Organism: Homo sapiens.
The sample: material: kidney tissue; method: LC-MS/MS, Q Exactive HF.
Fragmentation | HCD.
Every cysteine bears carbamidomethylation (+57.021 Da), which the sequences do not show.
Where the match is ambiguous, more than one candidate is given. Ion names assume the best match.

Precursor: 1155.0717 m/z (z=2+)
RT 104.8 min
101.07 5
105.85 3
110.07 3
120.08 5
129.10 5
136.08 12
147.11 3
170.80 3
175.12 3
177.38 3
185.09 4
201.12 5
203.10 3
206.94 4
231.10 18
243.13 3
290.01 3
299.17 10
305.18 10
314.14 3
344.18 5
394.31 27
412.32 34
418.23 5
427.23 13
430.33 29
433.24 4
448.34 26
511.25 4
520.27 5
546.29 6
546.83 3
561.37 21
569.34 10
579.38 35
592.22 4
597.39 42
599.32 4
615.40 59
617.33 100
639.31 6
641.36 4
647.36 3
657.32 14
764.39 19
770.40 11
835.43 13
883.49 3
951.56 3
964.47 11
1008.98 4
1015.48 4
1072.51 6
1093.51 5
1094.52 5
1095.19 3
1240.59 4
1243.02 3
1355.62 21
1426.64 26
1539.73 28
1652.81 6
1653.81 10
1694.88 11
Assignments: y1 +K = 147.11, y3 +GT = 305.18, y4 +Q = 433.24, y5 +S = 520.27, y6 +P = 617.33, y7 +F = 764.39, y8 +A = 835.43, y9 +E = 964.47, y10 +E = 1093.51, y11 +F = 1240.59, y12 +D = 1355.62, y13 +A = 1426.64, y14 +L = 1539.73, y15 +I = 1652.81, b2 +TE = 231.10, b3 +L = 344.18, b6 +GQQ = 657.32, b7 +I = 770.40, b8 +L = 883.49, y1-H2O = 129.10, y6-H2O = 599.32, b5-H2O = 511.25, b6-H2O = 639.31, a2 = 203.10, int. PS = 185.09, int. EL = 243.13, int. LGQ = 299.17, int. GQQ = 314.14, int. LGQQ = 427.23, immonium Q = 101.07, immonium F = 120.08, y10+i = 1094.52, y15+i = 1653.81
Sequences that fit:
- TELGQQILADFEEAFPSQGTK, confident, 99%
Mods: none; Mass error: +2.8 ppm; Matched intensity: 50%; Backbone bonds with an ion: 16 of 20; Source protein: Vacuolar protein sorting-associated protein 53 homolog (VPS53, Q5VIR6); Protein positions: 209-229; Protein's organism: Homo sapiens; Order taken from the database: T1-E2, G4-Q6, G19-T20